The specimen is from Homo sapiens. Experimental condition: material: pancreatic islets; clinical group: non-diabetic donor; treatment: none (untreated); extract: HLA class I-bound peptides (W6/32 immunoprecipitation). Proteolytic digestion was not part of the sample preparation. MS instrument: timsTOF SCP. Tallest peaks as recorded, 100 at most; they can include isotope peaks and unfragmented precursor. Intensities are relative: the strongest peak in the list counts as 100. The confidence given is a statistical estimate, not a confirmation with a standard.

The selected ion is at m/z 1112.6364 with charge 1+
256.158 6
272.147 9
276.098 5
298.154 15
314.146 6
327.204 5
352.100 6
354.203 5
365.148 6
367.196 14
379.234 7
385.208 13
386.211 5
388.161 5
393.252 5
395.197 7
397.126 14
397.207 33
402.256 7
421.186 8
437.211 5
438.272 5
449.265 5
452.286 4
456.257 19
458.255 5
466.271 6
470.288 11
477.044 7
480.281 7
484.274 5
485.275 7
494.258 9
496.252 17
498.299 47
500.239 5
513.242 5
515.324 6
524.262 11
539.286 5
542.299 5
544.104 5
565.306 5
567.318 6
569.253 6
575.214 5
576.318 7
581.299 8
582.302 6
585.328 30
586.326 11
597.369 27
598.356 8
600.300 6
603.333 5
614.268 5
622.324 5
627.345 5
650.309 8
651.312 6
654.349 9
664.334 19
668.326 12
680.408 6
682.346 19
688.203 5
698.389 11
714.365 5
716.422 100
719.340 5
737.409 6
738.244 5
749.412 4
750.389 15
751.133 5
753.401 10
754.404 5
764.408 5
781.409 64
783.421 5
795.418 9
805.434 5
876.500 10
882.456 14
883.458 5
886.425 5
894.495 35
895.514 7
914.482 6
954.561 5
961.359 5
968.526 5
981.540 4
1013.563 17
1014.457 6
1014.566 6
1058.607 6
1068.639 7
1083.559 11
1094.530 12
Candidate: VPAEPSSLLSL, probability 99%
Mods: none | Calculated mass: 1111.6125 Da | Precursor mass error: +14.9 ppm | Explained intensity: 44% | Backbone bonds with an ion: 8 of 10 | Residues the ladder does not order: P2-E4
Annotated peaks: 385.208 = internal PSSL, 386.211 = internal PSSL iso1, 395.197 = internal PAEP, 397.207 = b(4), 466.271 = a(5), 494.258 = b(5), 498.299 = internal PSSLL, 569.253 = internal PAEPSS, 581.299 = b(6), 582.302 = b(6) iso1, 585.328 = internal PSSLLS, 586.326 = internal PSSLLS iso1, 650.309 = b(7)-H2O, 651.312 = b(7)-H2O iso1, 668.326 = b(7), 698.389 = y(7)-H2O, 716.422 = y(7), 781.409 = b(8), 876.500 = b(9)-H2O, 894.495 = b(9), 981.540 = b(10), 1013.563 = y(10), 1014.566 = y(10) iso1